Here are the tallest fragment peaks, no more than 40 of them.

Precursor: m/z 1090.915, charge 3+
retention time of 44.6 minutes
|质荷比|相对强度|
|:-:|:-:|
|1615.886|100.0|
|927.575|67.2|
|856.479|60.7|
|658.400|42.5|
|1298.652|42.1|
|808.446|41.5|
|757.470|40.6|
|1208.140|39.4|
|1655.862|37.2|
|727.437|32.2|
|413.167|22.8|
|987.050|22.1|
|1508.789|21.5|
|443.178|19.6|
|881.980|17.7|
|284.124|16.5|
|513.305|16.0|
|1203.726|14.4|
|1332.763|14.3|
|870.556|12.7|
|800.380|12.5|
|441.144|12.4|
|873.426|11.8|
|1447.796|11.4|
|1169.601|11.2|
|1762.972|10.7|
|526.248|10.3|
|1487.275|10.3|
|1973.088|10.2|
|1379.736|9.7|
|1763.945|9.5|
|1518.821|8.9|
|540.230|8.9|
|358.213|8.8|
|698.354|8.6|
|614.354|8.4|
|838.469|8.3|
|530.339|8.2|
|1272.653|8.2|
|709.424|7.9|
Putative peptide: (+57.02)-KLDVTIEPSEEPLFPADELYGIVGANLKR (low, 50%); or K(+57.02)LDVTIEPSEEPLFPADELYGIVGANLKR (very low, 15%); or KLD(+57.02)VTIEPSEEPLFPADELYGIVGANLKR (very low, 5%)
Precursor neutral mass: 3269.723 Da
Identified fragments under the best match: y4 at 530.339; y6 at 658.400; y7 at 757.470; y8 at 870.556; y9 at 927.575; y11 at 1203.726; y12 at 1332.763; y13 at 1447.796; y14 at 1518.821; y15 at 1615.886; y15++ at 808.446; y16 at 1762.972; y16++ at 881.980; y18 at 1973.088; y18++ at 987.050; y22++ at 1208.140; y23++ at 1272.653; y25++ at 1379.736; b4 at 513.305; b5 at 614.354; b6 at 727.437; b7 at 856.479; b10 at 1169.601; b11 at 1298.652; b12++ at 698.354; b13 at 1508.789; b14 at 1655.862; b6-H2O at 709.424; b7-H2O at 838.469; int(PAD) at 284.124; int(PLF) at 358.213; int(PADE) at 413.167; int(EPSE) at 443.178; int(PSEEP) at 540.230

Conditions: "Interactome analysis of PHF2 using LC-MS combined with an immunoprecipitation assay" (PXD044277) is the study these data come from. The sample material stems from Homo sapiens. Experimental condition: strain: HepG2; material: cells; genotype: overexpression of Flag/SBP-tagged PHF2; extract: streptavidin affinity pull-down; treatment: bait: Flag/SBP-PHF2. Peptides were produced with trypsin as the protease. Acquisition details: instrument Q Exactive, fragmentation HCD.